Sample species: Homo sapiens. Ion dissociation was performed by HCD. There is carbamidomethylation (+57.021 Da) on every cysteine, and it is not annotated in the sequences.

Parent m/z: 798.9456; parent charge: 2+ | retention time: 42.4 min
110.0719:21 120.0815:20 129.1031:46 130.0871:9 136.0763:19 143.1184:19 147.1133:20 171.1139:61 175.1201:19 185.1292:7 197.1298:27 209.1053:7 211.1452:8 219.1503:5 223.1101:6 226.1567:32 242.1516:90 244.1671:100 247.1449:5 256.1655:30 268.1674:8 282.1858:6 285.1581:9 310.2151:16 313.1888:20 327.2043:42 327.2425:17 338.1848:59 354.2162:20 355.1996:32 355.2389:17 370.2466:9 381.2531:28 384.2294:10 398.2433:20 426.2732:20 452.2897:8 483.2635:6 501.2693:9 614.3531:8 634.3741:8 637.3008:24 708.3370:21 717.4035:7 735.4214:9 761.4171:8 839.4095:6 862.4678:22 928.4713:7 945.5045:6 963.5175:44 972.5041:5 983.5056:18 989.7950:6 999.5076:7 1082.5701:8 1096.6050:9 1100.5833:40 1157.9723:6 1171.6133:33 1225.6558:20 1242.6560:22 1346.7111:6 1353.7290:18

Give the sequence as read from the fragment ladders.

Neutral precursor mass: 1595.877 Da, from m/z 798.9456 at charge 2+.

y series, reading in from the C-terminus, initial value water plus a proton (19.018):
y1 147.1133: +128.0955 = K
y2 244.1671: +97.0538 = P
y4 501.2693: +257.1022 = a mass that would fit A + W, or C(+57.02) + P, or E + Q
y5 614.3531: +113.0838 = L/I
y6 761.4171: +147.0640 = F
y7 862.4678: +101.0507 = T
y8 963.5175: +101.0497 = T
y9 1100.5833: +137.0658 = H
y10 1171.6133: +71.0300 = A
y11 1242.6560: +71.0427 = A
Difference between MH+ and the last y ion: 354.23 = a gap of unknown composition

We read the b series from the N-terminus, starting from a proton (1.007):
b2 171.1139: +170.1066 = a mass that would fit A + V, or G + L/I
b3 242.1516: +71.0377 = A
b4 355.2389: +113.0873 = L/I
b5 426.2732: +71.0343 = A
b7 634.3741: +208.1009 = a mass that would fit A + H
b8 735.4214: +101.0473 = T
b(n) 1096.6050: +361.1836 = a gap of unknown composition
b(n) 1225.6558: +129.0508 = E
b(n) 1353.7290: +128.0732 = Q
Delta mass, final b ion to full peptide (MH+ minus water): 225.14 = a mass that would fit K + P

These steps get as far as (170.1066 Da)ALAAHTTFLEQPK, leaving the gaps open. Mass does not tell L from I, so L stands for either.

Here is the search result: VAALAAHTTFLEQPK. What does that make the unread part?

VA weighs 170.106, for the gap of 170.1066.
The peptide's calculated mass is 1595.867 Da.

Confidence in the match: 99%
Peak annotations: 110.0719: immonium H, 120.0815: immonium F, 129.1031: y1-H2O, 130.0871: y1-NH3, 143.1184: a2, 147.1133: y1, 171.1139: b2, 185.1292: AL internal, 209.1053: AH internal, 226.1567: y2-H2O, 242.1516: b3, 244.1671: y2, 256.1655: AAL internal, 327.2043: AALA internal, 327.2425: a4, 354.2162: y3-H2O, 355.1996: y3-NH3, 355.2389: b4, 426.2732: b5, 483.2635: y4-H2O, 501.2693: y4, 614.3531: y5, 634.3741: b7, 717.4035: b8-H2O, 735.4214: b8, 761.4171: y6, 862.4678: y7, 945.5045: y8-H2O, 963.5175: y8, 1082.5701: y9-H2O, 1096.6050: b11, 1100.5833: y9, 1171.6133: y10, 1225.6558: b12, 1242.6560: y11, 1353.7290: b13